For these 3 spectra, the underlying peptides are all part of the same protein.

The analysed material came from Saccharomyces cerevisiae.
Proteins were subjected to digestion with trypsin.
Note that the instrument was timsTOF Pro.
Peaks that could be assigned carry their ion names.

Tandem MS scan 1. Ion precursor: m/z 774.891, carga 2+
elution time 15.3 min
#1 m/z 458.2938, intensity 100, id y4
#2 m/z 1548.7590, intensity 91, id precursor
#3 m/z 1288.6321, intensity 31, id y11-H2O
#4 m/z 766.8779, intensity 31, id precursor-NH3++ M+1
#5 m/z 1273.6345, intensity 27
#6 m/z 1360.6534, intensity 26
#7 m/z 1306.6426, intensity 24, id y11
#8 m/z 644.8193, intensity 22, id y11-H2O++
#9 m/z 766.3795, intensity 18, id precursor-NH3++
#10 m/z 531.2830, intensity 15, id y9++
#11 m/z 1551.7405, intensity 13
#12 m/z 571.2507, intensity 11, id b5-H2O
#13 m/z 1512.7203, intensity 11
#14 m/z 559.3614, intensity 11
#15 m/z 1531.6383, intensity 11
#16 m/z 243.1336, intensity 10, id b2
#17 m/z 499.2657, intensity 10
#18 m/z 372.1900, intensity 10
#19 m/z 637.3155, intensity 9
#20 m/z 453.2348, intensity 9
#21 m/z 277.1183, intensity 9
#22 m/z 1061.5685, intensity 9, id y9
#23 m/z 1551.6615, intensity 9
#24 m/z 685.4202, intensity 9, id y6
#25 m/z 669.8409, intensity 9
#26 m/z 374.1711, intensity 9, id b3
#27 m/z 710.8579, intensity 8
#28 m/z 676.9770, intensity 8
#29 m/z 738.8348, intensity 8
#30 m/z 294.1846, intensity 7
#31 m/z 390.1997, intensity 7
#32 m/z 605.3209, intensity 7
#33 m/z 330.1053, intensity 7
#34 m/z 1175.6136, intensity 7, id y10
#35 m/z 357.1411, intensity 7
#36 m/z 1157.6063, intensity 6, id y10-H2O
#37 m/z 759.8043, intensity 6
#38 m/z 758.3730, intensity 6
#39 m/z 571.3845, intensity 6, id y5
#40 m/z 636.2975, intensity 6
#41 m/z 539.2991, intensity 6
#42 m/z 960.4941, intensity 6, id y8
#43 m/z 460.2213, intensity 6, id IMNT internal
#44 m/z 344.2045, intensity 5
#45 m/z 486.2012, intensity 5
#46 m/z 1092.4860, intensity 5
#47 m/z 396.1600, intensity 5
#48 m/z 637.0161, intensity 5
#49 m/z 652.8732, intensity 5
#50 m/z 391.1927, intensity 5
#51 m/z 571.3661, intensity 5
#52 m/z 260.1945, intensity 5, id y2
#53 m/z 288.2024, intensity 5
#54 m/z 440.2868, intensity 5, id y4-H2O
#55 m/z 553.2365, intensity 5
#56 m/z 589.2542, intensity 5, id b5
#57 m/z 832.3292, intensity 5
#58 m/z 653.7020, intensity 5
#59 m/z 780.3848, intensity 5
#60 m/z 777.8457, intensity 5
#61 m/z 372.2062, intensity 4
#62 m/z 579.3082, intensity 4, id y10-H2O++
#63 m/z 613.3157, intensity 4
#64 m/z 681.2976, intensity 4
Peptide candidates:
* EIMNTQM[+15.9949]NIPTLK | 0.99

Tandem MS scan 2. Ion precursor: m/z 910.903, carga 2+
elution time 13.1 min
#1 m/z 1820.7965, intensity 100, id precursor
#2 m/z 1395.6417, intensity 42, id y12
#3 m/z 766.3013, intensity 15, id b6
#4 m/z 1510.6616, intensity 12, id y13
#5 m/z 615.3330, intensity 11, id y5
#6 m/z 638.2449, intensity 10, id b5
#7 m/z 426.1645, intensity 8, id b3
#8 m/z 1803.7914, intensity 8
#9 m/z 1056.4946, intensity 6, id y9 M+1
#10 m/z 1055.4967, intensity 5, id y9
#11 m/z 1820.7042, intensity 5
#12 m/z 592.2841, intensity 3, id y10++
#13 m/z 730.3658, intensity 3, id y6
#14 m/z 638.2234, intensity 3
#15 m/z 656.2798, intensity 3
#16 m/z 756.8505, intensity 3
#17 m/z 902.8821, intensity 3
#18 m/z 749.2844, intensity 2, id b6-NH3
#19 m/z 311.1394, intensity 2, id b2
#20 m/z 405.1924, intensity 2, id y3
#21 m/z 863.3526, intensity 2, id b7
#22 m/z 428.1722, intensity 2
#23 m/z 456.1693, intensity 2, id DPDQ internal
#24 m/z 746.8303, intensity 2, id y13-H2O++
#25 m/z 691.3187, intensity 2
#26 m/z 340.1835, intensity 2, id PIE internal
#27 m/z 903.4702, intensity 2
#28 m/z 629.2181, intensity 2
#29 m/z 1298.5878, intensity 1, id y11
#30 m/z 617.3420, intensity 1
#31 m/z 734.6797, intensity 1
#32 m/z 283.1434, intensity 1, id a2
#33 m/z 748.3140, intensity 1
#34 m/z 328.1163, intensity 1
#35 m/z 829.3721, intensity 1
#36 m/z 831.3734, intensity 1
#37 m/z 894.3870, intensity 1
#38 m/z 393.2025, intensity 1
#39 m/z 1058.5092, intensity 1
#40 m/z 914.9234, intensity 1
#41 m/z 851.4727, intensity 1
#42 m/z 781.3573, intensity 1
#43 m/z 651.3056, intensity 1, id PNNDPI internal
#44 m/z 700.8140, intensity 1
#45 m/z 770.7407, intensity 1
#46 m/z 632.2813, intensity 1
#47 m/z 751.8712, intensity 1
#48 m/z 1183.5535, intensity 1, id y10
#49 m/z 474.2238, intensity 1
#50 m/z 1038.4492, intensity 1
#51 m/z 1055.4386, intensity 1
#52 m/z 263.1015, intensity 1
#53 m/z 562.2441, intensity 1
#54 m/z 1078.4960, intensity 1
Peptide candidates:
* FYDPDQPNNDPIEEK | 0.99

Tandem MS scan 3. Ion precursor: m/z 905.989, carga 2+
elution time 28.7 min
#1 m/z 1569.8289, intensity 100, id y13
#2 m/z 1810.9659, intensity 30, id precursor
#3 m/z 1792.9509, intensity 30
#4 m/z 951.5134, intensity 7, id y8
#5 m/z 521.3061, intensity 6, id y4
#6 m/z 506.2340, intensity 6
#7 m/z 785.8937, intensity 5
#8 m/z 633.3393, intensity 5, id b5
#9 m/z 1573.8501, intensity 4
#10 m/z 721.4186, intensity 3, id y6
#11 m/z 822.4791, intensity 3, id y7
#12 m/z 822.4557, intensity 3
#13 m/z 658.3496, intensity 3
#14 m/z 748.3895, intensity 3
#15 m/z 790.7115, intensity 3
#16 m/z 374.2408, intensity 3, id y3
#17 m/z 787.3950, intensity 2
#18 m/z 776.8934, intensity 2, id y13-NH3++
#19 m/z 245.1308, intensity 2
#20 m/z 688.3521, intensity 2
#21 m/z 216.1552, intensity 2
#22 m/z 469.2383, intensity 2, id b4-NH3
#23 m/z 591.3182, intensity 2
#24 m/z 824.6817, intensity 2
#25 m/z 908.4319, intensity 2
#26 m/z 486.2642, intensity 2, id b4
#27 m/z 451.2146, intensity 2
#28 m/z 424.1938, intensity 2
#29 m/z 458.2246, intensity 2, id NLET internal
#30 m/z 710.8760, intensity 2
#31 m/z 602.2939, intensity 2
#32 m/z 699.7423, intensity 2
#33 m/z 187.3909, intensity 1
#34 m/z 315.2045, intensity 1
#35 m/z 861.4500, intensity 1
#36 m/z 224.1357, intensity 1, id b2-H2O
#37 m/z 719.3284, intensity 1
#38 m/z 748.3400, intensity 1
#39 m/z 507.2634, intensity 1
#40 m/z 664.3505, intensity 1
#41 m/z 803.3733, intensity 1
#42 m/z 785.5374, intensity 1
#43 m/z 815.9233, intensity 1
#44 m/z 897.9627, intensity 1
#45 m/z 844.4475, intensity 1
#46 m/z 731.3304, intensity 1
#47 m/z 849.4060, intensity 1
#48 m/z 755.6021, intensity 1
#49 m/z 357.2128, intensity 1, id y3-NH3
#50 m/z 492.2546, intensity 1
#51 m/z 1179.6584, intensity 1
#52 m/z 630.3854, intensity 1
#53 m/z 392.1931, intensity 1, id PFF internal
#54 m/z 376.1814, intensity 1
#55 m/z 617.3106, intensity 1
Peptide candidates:
* QIPFFNLETSIFNLK | 0.99

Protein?
Phosphatidylinositol 3-kinase VPS34 (VPS34, P22543).

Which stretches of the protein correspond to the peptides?
QIPFFNLETSIFNLK (119-133), EIMNTQMNIPTLK (221-233), FYDPDQPNNDPIEEK (266-280).

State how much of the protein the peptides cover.
The coverage comes to 43 of 875 residues, or 5%.